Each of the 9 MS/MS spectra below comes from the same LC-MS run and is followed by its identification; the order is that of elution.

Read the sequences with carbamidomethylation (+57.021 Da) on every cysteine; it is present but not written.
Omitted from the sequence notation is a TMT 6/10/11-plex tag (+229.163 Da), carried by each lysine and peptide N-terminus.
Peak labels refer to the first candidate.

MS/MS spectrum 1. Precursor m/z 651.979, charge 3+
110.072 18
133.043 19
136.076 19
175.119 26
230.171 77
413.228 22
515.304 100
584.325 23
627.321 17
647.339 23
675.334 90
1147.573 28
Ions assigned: {"y1+ +R": 175.12, "y3+ +TH": 413.23, "y5+ +VD": 627.32, "b3+ +GID": 515.30, "b4+ +C": 675.33, "a4+": 647.34, "imm H": 110.07, "imm C(cam)": 133.04, "imm Y": 136.08, "cleaved tag": 230.17}
ID: GIDCPYGATYVDTHR (probable, 90%)
Mods: only the fixed ones
Calculated monoisotopic mass: 1952.9254 Da
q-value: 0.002
Protein: Amine oxidase (aoc2, A0A8M1N4I9)

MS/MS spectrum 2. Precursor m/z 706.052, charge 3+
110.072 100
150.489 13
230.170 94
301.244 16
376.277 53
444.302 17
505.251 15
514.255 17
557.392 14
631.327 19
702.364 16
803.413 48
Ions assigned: {"y1+ +K": 376.28, "b4+": 631.33, "b5+ +A": 702.36, "b6+ +T": 803.41, "b8++ +HS": 514.26, "b8-H2O++": 505.25, "imm H": 110.07, "cleaved tag": 230.17}
ID: AQSDATHSIQIDLMK (probable, 90%)
Mods: only the fixed ones
Calculated monoisotopic mass: 2115.1400 Da
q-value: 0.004
Protein: Apolipoprotein Bb, tandem duplicate 1 isoform X1 (apobb.1, A0A8M2B7H0)

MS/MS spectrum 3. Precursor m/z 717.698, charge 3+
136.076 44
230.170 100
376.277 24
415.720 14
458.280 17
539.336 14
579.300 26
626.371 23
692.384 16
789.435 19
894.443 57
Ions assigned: {"y1+ +K": 376.28, "y2+ +Y": 539.34, "y3+ +S": 626.37, "y4+ +Y": 789.44, "b3+ +EYG": 579.30, "b4+ +I": 692.38, "b6+ +SD": 894.44, "imm Y": 136.08, "cleaved tag": 230.17}
ID: EYGISDPEEIYSYK (confident, 99%)
Mods: only the fixed ones
Calculated monoisotopic mass: 2150.0825 Da
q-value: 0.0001
Protein: Acyl-coenzyme A oxidase (acox1, F1R071)

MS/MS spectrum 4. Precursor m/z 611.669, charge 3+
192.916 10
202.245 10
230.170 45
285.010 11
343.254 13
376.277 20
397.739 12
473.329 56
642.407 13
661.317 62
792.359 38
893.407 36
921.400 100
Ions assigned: {"y1+ +K": 376.28, "y2+ +P": 473.33, "b4+": 661.32, "b5+ +M": 792.36, "b6+ +E": 921.40, "a6+": 893.41, "cleaved tag": 230.17}
ID: NAMDMEIIVNPK (probable, 90%)
Mods: only the fixed ones
Calculated monoisotopic mass: 1831.9942 Da
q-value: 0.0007

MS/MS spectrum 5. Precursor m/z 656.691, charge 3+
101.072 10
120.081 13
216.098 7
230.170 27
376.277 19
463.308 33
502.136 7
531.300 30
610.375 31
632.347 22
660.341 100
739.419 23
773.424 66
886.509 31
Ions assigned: {"y1+ +K": 376.28, "y2+ +S": 463.31, "y3+ +F": 610.38, "y4+ +E": 739.42, "b3+ +SVD": 531.30, "b4+ +E": 660.34, "b5+ +L": 773.42, "b6+ +L": 886.51, "a4+": 632.35, "internal QS": 216.10, "imm Q": 101.07, "imm F": 120.08, "cleaved tag": 230.17}
ID: SVDELLQSQEFSK (confident, 99%)
Mods: only the fixed ones
Calculated monoisotopic mass: 1967.0617 Da
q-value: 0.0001
Protein: Uncharacterized protein ces2b (ces2b, A0A8M9PZ17)

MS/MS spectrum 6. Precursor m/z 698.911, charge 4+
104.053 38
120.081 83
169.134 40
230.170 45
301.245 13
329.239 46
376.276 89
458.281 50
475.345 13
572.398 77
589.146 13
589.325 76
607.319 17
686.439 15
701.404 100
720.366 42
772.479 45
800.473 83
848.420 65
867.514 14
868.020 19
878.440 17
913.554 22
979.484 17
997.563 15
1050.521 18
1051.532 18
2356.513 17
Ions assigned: {"y1+ +K": 376.28, "y2+ +V": 475.35, "y3+ +P": 572.40, "y4+ +N": 686.44, "b1+ +V": 329.24, "b5+": 701.40, "b6+ +V": 800.47, "b7+ +L": 913.55, "b16++": 997.56, "a1+": 301.25, "a6+": 772.48, "imm F": 120.08, "cleaved tag": 230.17}
ID: VVSEGVLFPLQRPNVELNPVK (probable, 90%)
Mods: only the fixed ones
Calculated monoisotopic mass: 2791.6366 Da
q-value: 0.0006
Protein: Complement C3a.1 precursor (c3a.1, A0A8M1P7C1)

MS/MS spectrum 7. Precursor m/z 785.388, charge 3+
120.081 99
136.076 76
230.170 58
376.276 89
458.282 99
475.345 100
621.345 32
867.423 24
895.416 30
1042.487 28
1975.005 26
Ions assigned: {"y1+ +K": 376.28, "y2+ +V": 475.35, "y12++": 867.42, "b2+ +LD": 458.28, "b3+ +Y": 621.35, "b5+ +CN": 895.42, "b6+ +F": 1042.49, "imm F": 120.08, "imm Y": 136.08, "cleaved tag": 230.17}
ID: LDYCNFETYTEDVVK (probable, 90%)
Mods: only the fixed ones
Calculated monoisotopic mass: 2353.1554 Da
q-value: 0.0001
Protein: Collagen alpha-6(VI) chain isoform X1 (LOC100535278, A0AC58H351)

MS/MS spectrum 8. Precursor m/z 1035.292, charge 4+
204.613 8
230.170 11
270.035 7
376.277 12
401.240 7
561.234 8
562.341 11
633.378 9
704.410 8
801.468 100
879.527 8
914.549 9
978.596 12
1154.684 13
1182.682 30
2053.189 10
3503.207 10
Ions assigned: {"y1+ +K": 376.28, "y3+ +GE": 562.34, "y4+ +A": 633.38, "y5+ +A": 704.41, "y6+ +P": 801.47, "y6++": 401.24, "y7+ +I": 914.55, "b6+": 879.53, "b7+ +V": 978.60, "b9+ +GF": 1182.68, "a9+": 1154.68, "internal PYEGN": 561.23, "cleaved tag": 230.17}
ID: LQHGTIVGFPNSQPYEGNILEAQCDILIPAAGEK (probable, 90%)
Mods: only the fixed ones
Calculated monoisotopic mass: 4137.1611 Da
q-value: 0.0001
Protein: glutamate dehydrogenase [NAD(P)(+)] (glud1b, Q6P3L9)

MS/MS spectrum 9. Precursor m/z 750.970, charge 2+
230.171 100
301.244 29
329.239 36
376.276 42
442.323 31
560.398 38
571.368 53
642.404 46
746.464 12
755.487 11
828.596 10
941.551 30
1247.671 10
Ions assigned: {"y1+ +K": 376.28, "y3+ +AL": 560.40, "y5+ +AD": 746.46, "b1+ +V": 329.24, "b2+ +L": 442.32, "b3+ +E": 571.37, "b4+ +A": 642.40, "b5+ +L": 755.49, "b7+ +AD": 941.55, "a1+": 301.24, "cleaved tag": 230.17}
ID: VLEALADALK (confident, 99%)
Mods: only the fixed ones
Calculated monoisotopic mass: 1499.9329 Da
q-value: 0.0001
Protein: Alanine--glyoxylate aminotransferase (agxta, Q6DG86)

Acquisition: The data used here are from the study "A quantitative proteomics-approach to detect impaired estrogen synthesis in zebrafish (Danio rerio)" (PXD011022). This one is from Danio rerio. Recorded for this sample: material: liver; time: 21 days exposure. Proteins were proteolysed with trypsin. For these measurements the instrument was Q Exactive.